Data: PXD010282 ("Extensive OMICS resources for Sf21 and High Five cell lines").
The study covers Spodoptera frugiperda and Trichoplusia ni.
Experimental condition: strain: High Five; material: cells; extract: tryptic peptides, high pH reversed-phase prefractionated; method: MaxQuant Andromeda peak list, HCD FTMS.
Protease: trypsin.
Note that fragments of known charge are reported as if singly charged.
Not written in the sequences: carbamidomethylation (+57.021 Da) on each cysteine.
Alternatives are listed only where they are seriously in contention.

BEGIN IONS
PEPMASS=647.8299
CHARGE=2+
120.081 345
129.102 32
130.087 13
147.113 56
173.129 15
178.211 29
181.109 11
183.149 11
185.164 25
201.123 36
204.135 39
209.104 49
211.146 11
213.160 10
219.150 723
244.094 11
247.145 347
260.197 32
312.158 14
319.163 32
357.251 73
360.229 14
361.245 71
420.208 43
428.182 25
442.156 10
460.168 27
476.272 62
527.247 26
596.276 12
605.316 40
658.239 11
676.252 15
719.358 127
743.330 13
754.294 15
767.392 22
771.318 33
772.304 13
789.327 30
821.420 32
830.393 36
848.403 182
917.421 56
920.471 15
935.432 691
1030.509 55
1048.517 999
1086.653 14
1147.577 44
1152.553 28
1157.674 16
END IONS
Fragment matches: y1+ +K = 147.113, y2+ +L = 260.197, y3+ +T = 361.245, y4+ +D = 476.272, y5+ +E = 605.316, y6+ +N = 719.358, y7+ +E = 848.403, y8+ +S = 935.432, y9+ +L = 1048.517, y10+ +V = 1147.577, b2+ +FV = 247.145, b3+ +L = 360.229, y1-H2O+ = 129.102, y1-NH3+ = 130.087, y7-H2O+ = 830.393, y8-H2O+ = 917.421, y9-H2O+ = 1030.509, a2+ = 219.150, internal-LS-CO = 173.129, internal-VL-CO = 185.164, internal-LS = 201.123, internal-VL = 213.160, internal-EN = 244.094, internal-SENE = 460.168, immonium F = 120.081
Rank 1: FVLSENEDTLK
Confidence: 99%
Mods: none | Chemical formula: C57H91N13O21 | Monoisotopic mass: 1293.6452 Da | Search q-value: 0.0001 | Stretches of unproven order: none